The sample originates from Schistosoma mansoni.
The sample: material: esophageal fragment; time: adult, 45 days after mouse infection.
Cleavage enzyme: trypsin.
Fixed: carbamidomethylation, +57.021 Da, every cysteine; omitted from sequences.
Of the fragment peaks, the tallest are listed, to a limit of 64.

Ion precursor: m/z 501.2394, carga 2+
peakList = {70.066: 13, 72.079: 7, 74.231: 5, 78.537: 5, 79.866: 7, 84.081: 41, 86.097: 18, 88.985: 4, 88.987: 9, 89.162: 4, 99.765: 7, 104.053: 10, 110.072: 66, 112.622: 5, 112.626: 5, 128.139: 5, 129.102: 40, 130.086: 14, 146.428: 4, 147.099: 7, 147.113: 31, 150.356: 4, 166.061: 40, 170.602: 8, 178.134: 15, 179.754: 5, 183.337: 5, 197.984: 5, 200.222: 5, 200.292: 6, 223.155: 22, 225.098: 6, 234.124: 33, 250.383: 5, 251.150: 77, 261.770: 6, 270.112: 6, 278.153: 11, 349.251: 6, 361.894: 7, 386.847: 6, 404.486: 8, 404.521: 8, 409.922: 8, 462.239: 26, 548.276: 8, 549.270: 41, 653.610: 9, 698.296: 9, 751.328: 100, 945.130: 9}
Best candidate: LHSDSPSMK
Conf.: 0.99
PTMs: none
Chemical formula: C41H68N12O15S
Calculated mass: 1000.4648 Da
Precursor mass error: -0.5 ppm
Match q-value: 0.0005
Source protein: MICOS complex subunit MIC60 (A0A3Q0KGG3)
Neutral mass: 1000.464 Da
Ions assigned:
Imm-P 70.066
Imm-K-NH3 84.081
Imm-L/I 86.097
Imm-M 104.053
Imm-H 110.072
y1-H2O+ 129.102
y1-NH3+ 130.086
y1+ 147.113
a2+ 223.155
int HS 225.098
b2+ 251.150
y2+ 278.153
y4+ 462.239
y5+ 549.270
y7+ 751.328